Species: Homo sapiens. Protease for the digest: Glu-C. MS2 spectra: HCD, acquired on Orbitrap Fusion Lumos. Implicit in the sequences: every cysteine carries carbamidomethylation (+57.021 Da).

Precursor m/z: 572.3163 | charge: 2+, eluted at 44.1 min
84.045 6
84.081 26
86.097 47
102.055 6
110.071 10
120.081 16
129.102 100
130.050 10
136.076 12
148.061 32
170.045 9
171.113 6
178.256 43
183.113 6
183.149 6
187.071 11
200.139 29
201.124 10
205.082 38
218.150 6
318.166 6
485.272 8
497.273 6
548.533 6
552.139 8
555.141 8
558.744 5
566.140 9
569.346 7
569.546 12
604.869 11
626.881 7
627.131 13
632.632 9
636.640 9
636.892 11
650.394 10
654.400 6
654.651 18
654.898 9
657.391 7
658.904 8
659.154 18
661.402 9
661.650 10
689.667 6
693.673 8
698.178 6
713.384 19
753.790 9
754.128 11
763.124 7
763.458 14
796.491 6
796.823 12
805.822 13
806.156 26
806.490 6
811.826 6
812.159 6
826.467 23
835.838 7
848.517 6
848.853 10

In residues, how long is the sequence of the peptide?
Length: 10 residues.

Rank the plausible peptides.
NEKILDILGE [high, 99%]

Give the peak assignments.
* 84.05 = immonium E-H2O
* 84.08 = immonium K-NH3
* 86.10 = immonium L/I
* 102.06 = immonium E
* 130.05 = y1-H2O
* 148.06 = y1
* 187.07 = y2-H2O
* 205.08 = y2
* 318.17 = y3
* 485.27 = b4
* 713.38 = b6
* 826.47 = b7

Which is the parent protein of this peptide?
Scaffold attachment factor B1 (SAFB, Q15424), residues 214 to 223; number of other genes with the same peptide: 1.

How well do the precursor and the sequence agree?
The expected m/z is 572.3164, making the error -0.2 ppm.